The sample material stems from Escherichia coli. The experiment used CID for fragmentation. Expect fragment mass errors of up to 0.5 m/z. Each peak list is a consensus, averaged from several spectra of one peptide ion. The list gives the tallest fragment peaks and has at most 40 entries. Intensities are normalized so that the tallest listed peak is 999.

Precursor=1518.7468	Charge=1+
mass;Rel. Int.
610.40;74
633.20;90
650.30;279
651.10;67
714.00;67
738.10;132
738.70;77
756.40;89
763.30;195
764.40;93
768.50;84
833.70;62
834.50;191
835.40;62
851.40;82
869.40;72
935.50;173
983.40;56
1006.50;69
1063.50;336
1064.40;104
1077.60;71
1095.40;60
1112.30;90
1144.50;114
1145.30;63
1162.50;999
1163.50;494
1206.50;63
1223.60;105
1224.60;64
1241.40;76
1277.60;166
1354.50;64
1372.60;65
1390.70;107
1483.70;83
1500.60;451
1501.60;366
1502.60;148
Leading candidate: GALDVGATAINEEMK [0.99]
Calculated monoisotopic mass: 1517.7396 Da
Matched intensity: 71%
Backbone bonds with an ion: 9 of 14
Annotation:
* 633.20 = y5-NH3
* 650.30 = y5
* 756.40 = b9
* 763.30 = y6
* 764.40 = y6+i
* 834.50 = y7
* 835.40 = y7+i
* 851.40 = b10-H2O
* 935.50 = y8
* 1006.50 = y9
* 1063.50 = y10
* 1064.40 = y10+i
* 1144.50 = y11-H2O
* 1145.30 = y11-H2O+i
* 1162.50 = y11
* 1163.50 = y11+i
* 1223.60 = b13-H2O
* 1224.60 = b13-H2O+i
* 1277.60 = y12
* 1390.70 = y13
* 1500.60 = parent-H2O